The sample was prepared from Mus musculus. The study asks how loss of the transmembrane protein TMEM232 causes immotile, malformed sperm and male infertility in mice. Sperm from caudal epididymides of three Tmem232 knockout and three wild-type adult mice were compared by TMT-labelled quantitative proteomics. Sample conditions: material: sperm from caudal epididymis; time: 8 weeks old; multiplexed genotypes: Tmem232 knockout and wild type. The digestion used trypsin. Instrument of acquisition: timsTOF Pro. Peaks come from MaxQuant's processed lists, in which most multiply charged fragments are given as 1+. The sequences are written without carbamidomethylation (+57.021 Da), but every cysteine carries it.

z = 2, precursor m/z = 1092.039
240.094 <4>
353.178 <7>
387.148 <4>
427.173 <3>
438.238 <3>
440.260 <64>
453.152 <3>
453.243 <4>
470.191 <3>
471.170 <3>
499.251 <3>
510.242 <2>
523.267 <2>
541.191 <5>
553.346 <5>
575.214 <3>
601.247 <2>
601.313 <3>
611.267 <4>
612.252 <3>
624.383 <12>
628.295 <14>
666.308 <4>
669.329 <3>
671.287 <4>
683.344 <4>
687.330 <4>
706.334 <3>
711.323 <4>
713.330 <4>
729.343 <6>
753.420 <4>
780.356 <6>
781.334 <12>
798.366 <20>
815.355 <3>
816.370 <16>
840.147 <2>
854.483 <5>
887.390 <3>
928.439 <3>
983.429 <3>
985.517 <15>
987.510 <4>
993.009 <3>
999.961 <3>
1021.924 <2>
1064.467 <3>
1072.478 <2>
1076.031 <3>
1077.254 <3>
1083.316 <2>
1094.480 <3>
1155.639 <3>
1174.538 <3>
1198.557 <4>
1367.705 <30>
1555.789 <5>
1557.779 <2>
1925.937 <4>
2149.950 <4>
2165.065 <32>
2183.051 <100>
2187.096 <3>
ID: QLQEETSPDGIMTEALPPAR
Estimated probability: 99%
Formula: C92H151N25O34S | Explained intensity: 44% | Cleavages seen: 11 of 19 | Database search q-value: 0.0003 | Taxon: Mus musculus | Precursor neutral mass: 2182.063 Da
Interpreted peaks: b3-NH3 353.18, y4 440.26, b4 499.25, y5 553.35, b5-NH3 611.27, y6 624.38, b5 628.30, b6-H2O 711.32, b6 729.34, y7 753.42, b7-H2O 798.37, b7 816.37, y8 854.48, y9 985.52, y11 1155.64, b11 1198.56, y13 1367.71, y15 1555.79